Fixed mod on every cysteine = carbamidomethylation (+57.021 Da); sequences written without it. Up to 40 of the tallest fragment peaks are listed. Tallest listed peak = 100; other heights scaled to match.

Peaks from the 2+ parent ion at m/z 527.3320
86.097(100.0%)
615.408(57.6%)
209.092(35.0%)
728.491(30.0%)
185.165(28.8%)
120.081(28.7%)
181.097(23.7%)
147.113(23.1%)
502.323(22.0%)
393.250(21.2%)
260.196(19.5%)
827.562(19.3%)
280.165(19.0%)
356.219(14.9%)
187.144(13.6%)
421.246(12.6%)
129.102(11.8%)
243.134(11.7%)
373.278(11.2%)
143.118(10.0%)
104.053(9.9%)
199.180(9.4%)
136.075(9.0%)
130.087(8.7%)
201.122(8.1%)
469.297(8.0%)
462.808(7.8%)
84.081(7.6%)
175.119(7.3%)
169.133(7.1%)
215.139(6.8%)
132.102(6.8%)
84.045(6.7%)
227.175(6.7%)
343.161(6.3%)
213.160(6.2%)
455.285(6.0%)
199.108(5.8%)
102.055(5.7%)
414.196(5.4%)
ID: EPVILEILK (almost certain)
Calculated mass: 1052.6481 Da
Cleavages seen: 8 of 8
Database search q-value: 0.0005
Source protein: V-type proton ATPase subunit G (PSYICH_LOCUS2577, A0A9P0CMW5)
Taxon: Psylliodes chrysocephalus
Precursor neutral mass: 1052.649 Da
Order not fixed by the main ion series: none
Annotation: 86.097 -> imm. L/I; 615.408 -> y5; 209.092 -> b2-H2O; 728.491 -> y6; 185.165 -> VI-CO internal; 147.113 -> y1; 502.323 -> y4; 260.196 -> y2; 827.562 -> y7; 356.219 -> ILE internal; 421.246 -> b4-H2O; 129.102 -> y1-H2O; 243.134 -> LE internal; 373.278 -> y3; 199.180 -> IL-CO internal; 130.087 -> y1-NH3; 462.808 -> y8^2; 84.081 -> imm. K-NH3; 215.139 -> LE-CO internal; 84.045 -> imm. E-H2O; 227.175 -> IL internal; 213.160 -> VI internal; 455.285 -> VILE internal; 199.108 -> a2; 102.055 -> a1

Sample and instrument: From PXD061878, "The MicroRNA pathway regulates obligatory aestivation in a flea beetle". The sample was taken from Psylliodes chrysocephalus. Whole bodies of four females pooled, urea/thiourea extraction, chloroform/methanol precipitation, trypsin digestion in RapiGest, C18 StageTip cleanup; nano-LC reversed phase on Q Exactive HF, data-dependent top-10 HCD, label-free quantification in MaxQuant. Sample details: material: whole body, adult females (pool of 4). Proteins were subjected to digestion with trypsin. Which fragmentation method? HCD.